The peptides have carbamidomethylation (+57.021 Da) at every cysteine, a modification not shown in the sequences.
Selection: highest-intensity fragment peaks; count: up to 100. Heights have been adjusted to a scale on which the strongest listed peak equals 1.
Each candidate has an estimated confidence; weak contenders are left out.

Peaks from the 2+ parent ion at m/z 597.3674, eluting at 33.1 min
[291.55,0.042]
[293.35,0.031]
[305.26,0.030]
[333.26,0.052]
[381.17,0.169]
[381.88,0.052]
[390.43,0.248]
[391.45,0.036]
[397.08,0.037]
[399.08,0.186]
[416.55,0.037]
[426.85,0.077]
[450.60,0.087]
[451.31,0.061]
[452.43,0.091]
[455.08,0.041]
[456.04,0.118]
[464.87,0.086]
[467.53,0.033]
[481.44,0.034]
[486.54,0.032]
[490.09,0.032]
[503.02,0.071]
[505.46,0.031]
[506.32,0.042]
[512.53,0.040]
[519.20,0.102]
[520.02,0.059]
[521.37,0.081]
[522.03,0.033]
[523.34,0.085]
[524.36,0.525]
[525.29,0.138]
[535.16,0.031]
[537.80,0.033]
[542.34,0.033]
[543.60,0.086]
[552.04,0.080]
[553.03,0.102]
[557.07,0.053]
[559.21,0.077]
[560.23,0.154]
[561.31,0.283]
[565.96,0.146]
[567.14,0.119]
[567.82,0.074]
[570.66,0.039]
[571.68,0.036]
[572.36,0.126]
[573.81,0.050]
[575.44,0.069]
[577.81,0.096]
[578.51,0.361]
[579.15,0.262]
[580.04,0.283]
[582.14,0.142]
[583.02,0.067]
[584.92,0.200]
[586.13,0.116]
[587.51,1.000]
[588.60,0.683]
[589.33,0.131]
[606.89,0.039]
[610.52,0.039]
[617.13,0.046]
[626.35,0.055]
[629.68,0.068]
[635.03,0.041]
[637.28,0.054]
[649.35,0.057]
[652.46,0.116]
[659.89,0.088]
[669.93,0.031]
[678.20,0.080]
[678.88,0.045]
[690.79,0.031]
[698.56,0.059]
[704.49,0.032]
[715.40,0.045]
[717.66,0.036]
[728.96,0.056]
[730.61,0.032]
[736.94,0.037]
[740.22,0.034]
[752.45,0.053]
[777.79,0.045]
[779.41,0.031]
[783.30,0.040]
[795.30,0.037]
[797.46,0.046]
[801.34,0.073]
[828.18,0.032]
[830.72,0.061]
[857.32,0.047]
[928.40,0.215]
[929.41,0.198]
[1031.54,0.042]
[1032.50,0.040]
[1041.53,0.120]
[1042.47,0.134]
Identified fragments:
397.08  y3
795.30  y7
1031.54  y9
399.08  b3
797.46  b7
928.40  b8
464.87  b8²⁺
1041.53  b9
521.37  b9²⁺
381.17  b3-H2O
779.41  b7-H2O
Peptide matches:
  R(+6)VHPISTMIK(+6) [confident, 98%]
Formula: C40[13C]12H92N16O13S
Calculated monoisotopic mass: 1192.7153 Da
Error: +4.1 ppm
Matched intensity: 10%
Stretches of unproven order: V2-H3, P4-T7

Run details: The sample is from Mus musculus. Sample details: strain: TtT/GF; material: cultured cells; silac mix: vehicle (light) and SB431542 TGFβ receptor I inhibitor (heavy); fraction: fraction 24. Digestion: trypsin. Source instrument: LTQ Orbitrap. The fragment scans are low resolution (about ±0.5 m/z).